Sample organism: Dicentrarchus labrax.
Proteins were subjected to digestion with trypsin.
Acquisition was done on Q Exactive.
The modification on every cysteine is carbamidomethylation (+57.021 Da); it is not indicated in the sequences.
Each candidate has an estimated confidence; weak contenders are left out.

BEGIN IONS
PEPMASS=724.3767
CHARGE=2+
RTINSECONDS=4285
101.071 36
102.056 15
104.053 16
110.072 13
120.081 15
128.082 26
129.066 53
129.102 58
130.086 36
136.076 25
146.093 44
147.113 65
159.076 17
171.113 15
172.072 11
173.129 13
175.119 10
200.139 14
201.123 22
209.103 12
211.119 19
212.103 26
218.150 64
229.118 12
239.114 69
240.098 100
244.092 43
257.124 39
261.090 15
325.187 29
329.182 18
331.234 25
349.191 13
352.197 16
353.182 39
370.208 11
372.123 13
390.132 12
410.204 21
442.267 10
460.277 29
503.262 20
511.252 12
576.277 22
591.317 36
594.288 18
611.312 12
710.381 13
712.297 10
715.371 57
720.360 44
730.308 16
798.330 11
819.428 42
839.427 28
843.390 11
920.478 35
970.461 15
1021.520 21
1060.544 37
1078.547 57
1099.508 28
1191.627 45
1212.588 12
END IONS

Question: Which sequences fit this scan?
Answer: QQLGTTVEMEIAK
P(correct): 99%
Close rivals: none close

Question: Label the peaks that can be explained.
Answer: a1 = 101.07 | immonium E = 102.06 | immonium M = 104.05 | y1-H2O = 129.10 | y1-NH3 = 130.09 | y1 = 147.11 | internal GT = 159.08 | internal LG = 171.11 | y2-H2O = 200.14 | y2-NH3 = 201.12 | y2 = 218.15 | internal VE = 229.12 | b2-H2O = 239.11 | b2-NH3 = 240.10 | b2 = 257.12 | internal EM = 261.09 | y3 = 331.23 | b3-H2O = 352.20 | b3-NH3 = 353.18 | b3 = 370.21 | internal EME-H2O = 372.12 | internal EME = 390.13 | b4-NH3 = 410.20 | y4-H2O = 442.27 | y4 = 460.28 | b5-NH3 = 511.25 | y5 = 591.32 | b6-H2O = 611.31 | b7-H2O = 710.38 | precursor-H2O²⁺ = 715.37 | y6 = 720.36 | y7 = 819.43 | b8-H2O = 839.43 | y8 = 920.48 | b9-H2O = 970.46 | y9 = 1021.52 | y10 = 1078.55 | b10-H2O = 1099.51 | y11 = 1191.63 | b11-H2O = 1212.59

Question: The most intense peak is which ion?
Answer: The ion observed at m/z 240.098 is b2-NH3. It represents the first 2 residues (QQ), charge 1+ after loss of ammonia.

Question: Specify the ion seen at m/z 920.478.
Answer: m/z 920.478 is y8: the last 8 residues (TVEMEIAK), charge 1+.